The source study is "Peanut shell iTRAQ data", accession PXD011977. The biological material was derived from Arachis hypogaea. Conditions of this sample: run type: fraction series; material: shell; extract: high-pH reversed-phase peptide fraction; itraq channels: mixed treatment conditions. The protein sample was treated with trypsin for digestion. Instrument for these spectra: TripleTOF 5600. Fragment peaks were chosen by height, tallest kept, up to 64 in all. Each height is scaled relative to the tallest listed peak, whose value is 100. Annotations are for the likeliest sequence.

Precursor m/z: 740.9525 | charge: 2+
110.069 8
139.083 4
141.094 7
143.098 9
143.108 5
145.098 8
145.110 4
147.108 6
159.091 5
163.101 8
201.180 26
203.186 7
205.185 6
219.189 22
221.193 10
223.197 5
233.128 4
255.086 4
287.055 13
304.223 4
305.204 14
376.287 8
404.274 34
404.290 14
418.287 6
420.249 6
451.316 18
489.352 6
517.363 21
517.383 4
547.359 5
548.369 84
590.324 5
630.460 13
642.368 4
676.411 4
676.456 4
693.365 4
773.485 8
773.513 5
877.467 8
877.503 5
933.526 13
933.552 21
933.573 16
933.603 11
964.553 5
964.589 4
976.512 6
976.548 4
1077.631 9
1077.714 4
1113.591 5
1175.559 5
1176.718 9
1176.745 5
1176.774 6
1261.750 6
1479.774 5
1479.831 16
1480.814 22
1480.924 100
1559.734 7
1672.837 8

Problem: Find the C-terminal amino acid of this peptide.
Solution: Lysine, written K.

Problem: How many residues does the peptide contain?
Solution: Peptide length = 8 residues.

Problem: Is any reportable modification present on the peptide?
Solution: Yes, the peptide bears an iTRAQ 8-plex tag on the N-terminus and an iTRAQ 8-plex tag on K8.

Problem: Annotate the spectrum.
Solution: y1 = 451.316, y2 = 548.369, y6 = 964.553, y7 = 1077.631, b1 = 404.274, b2 = 517.363, b6 = 933.552, a1 = 376.287

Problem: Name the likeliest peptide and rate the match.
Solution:
1. [iTRAQ8plex]-VILTSDPK[iTRAQ8plex]: confident, 98%